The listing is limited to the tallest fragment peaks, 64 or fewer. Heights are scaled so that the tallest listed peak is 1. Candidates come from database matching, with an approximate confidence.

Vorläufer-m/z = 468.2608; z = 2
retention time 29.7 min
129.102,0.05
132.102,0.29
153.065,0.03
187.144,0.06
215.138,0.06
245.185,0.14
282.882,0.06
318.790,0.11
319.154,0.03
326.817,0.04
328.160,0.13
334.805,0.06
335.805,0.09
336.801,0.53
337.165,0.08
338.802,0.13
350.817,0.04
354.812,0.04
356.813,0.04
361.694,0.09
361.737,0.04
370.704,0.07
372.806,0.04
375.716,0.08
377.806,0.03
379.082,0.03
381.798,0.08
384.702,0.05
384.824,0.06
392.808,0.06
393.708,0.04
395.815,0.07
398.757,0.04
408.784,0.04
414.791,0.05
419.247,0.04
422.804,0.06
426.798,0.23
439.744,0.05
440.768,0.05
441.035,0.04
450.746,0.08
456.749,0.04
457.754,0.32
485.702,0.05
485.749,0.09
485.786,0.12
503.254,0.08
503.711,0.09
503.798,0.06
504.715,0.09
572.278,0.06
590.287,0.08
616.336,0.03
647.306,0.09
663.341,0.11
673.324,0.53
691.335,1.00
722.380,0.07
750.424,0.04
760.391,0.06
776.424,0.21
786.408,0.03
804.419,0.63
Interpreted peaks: 691.335 = b7, 804.419 = b8, 673.324 = b7-H2O, 132.102 = y1, 776.424 = a8, 245.185 = y2, 663.341 = a7, 503.254 = b5, 337.165 = b7-H2O 2+, 590.287 = b6, 215.138 = int. TL, 572.278 = b6-H2O, 187.144 = int. TL-CO, 439.744 = y8 2+, 393.708 = b8-H2O 2+, 786.408 = b8-H2O
Rank 1: GRTSTSTLL (prob. 99%)
Modified residues: none; Molecular formula: C38H70N12O15; Mass error: -1.4 ppm; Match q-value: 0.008; Observed mass: 934.507 Da; Order taken from the database: R2-T5

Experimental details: Species of origin: Homo sapiens. Undigested sample; no protease applied. Instrument: LTQ Orbitrap (fragmentation by HCD).